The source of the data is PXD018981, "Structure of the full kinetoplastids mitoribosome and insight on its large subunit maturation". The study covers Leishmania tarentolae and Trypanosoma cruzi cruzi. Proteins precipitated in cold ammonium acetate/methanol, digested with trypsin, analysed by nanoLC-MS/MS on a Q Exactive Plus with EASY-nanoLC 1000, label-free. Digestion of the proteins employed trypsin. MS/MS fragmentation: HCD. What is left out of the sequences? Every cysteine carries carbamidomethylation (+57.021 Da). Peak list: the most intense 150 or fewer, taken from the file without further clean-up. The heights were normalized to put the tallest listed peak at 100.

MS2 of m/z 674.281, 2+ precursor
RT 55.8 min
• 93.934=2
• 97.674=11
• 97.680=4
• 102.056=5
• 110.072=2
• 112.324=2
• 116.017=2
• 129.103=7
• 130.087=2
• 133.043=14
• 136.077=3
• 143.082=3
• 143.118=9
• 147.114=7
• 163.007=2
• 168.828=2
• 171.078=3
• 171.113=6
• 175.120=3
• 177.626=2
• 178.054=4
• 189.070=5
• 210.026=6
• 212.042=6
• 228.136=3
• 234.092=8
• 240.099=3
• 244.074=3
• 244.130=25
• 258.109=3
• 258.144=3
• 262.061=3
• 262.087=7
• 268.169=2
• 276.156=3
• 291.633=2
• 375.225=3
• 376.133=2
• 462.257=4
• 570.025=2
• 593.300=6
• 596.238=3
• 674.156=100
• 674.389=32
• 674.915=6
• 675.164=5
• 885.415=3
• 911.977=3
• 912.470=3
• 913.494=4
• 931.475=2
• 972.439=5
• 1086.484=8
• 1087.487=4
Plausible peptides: {"CTNSYEMSVEK": "99%"}
Mods: only the fixed ones; Molecular formula: C54H86N14O22S2; Calculated monoisotopic mass: 1346.5483 Da; Matched intensity: 26%; Cleavages seen: 8 of 10; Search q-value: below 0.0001; Source protein: Treble clef zinc finger domain-containing protein (LtaPh_3431800, A0A640KTN6); Protein positions: 135-145; Order taken from the database: C1-T2, Y5-E6
Fragment annotation:
  133.043 a1
  234.092 a2
  1086.484 y9
  129.103 y1-H2O
  262.087 b2
  147.114 y1
  593.300 y5
  102.056 imm E
  972.439 y8
  1087.487 y9 iso1
  462.257 y4
  375.225 y3
  136.077 imm Y
  276.156 y2
  885.415 y7
  258.144 y2-H2O
  244.074 b2-H2O
  376.133 b3
  130.087 y1-NH3